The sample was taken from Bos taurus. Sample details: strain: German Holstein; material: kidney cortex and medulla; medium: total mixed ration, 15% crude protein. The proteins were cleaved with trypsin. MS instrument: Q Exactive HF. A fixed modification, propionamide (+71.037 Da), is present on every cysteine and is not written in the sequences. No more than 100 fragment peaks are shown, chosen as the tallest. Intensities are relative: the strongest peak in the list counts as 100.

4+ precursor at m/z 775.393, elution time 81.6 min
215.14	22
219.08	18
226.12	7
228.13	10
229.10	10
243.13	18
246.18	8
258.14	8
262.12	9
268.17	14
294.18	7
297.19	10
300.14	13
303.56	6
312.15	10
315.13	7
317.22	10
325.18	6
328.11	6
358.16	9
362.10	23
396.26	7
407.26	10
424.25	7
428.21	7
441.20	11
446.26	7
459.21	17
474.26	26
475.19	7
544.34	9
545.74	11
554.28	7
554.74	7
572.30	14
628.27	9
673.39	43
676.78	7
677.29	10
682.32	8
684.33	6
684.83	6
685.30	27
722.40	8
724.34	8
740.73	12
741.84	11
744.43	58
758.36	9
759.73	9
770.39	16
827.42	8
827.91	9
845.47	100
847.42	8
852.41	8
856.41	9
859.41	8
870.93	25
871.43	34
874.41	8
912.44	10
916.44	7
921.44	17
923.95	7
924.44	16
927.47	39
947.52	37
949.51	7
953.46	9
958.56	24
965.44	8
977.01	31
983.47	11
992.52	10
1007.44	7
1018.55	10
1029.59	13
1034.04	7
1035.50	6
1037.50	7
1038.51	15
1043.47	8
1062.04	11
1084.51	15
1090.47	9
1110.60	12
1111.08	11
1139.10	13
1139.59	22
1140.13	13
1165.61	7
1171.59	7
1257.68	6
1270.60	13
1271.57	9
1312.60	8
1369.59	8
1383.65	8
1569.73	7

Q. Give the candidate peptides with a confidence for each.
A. LEDTLWTGLTDTHVQMPMAITAENLAVK
Estimated probability: 0.99

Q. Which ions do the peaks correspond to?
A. a2 = 215.14; b2 = 243.13; y2 = 246.18; int(PMA) = 300.14; int(AEN) = 315.13; y3 = 317.22; b3 = 358.16; int(AENL) = 428.21; b4-H2O = 441.20; b4 = 459.21; y5 = 544.34; b5-H2O = 554.28; b5 = 572.30; y6 = 673.39; y7 = 744.43; b6 = 758.36; y8 = 845.47; b7 = 859.41; b16-H2O 2+ = 912.44; b8 = 916.44; b16 2+ = 921.44; y17 2+ = 927.47; y9 = 958.56; y10 = 1029.59; b18 2+ = 1035.50; y12 = 1257.68